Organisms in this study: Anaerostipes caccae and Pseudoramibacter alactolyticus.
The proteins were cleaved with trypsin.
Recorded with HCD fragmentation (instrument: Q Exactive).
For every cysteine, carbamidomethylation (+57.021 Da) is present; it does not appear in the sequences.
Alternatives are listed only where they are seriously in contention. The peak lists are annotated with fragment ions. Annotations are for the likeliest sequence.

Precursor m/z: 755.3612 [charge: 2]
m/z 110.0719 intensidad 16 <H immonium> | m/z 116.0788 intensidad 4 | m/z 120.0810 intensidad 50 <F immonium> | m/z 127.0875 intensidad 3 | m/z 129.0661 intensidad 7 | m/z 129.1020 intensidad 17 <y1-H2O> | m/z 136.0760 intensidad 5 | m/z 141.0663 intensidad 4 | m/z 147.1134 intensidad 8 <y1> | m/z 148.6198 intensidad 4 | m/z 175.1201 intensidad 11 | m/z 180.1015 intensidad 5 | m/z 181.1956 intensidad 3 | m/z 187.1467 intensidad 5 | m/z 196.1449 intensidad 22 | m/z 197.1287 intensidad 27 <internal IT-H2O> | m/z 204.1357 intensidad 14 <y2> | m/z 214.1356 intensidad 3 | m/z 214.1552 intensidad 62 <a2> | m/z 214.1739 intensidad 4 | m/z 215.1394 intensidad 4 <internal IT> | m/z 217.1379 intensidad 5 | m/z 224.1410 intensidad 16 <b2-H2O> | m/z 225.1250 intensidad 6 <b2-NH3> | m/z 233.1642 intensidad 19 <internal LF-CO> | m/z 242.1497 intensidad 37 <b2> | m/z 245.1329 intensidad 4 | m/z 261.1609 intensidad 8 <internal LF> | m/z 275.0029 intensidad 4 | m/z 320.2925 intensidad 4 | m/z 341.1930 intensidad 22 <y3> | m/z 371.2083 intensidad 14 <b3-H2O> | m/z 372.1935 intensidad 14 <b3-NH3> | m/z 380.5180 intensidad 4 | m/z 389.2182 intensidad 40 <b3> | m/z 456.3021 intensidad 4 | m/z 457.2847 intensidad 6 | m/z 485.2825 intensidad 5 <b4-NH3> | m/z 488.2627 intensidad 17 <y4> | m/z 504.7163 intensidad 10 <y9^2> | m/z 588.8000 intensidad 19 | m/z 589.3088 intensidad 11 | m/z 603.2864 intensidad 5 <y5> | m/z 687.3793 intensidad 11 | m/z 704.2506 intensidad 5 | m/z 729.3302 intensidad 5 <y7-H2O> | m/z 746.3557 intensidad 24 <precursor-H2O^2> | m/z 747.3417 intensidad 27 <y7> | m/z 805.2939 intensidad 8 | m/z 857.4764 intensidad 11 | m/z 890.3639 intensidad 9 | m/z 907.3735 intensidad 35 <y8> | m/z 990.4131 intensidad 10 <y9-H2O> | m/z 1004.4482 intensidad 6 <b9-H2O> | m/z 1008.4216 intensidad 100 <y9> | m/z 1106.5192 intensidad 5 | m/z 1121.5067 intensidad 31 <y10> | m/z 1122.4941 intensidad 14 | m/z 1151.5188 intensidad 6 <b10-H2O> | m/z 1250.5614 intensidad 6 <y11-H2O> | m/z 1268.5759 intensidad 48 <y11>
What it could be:
#1 QLFITCGSDFHGK	0.99
Molecular formula: C67H100N18O20S
Calculated mass: 1508.7082 Da
Precursor mass error: -0.2 ppm
Backbone bonds with an ion: 10 of 12
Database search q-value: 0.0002
Protein's organism: Anaerostipes caccae
Neutral mass: 1508.708 Da
Order taken from the database: Q1-L2, G7-S8